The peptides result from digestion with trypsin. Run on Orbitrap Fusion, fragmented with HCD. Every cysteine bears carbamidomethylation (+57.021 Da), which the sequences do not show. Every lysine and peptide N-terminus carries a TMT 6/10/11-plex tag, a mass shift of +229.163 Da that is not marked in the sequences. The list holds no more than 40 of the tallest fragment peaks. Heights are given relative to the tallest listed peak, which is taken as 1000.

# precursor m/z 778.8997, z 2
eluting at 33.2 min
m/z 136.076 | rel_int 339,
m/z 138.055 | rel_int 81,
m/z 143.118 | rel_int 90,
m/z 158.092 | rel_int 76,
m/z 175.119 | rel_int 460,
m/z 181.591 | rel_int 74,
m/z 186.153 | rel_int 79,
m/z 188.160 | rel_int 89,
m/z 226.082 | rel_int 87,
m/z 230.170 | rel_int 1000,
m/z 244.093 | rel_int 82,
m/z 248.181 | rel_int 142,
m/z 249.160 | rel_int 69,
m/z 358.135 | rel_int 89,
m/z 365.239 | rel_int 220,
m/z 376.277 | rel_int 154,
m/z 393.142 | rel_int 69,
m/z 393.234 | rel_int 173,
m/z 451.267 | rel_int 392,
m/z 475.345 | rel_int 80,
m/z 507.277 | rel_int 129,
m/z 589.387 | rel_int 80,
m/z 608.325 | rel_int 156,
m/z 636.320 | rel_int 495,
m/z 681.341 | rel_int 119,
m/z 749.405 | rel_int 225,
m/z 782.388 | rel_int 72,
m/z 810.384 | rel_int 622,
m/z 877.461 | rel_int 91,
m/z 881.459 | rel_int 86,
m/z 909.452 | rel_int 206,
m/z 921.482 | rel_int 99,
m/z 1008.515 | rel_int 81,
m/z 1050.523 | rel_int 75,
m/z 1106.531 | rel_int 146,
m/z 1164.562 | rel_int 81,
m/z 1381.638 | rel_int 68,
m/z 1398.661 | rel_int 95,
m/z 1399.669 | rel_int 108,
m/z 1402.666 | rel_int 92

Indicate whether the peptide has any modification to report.
Nope.

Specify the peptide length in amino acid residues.
10 amino acid residues.

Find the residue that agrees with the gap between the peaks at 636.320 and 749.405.
Measured gap 113.085 versus residue mass 113.084: a match to leucine or isoleucine (L/I).

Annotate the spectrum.
175.119 [y1], 451.267 [y3], 921.482 [y7], 1050.523 [y8], 1164.562 [y9], 393.234 [b1], 507.277 [b2], 636.320 [b3], 749.405 [b4], 877.461 [b5], 1106.531 [b7], 158.092 [y1-NH3], 365.239 [a1], 608.325 [a3], 226.082 [int(NE-H2O)], 244.093 [int(NE)], 358.135 [int(QND)], 393.142 [int(NDY)], 136.076 [Y immonium], 230.170 [tag ion]

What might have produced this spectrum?
1) YNEIQNDYLR - firm, 99%

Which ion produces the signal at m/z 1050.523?
m/z 1050.523 is labelled y8, which refers to the last 8 residues (EIQNDYLR), charge 1+.

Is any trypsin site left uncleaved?
None present.

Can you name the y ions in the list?
y1, y3, y7, y8 and y9.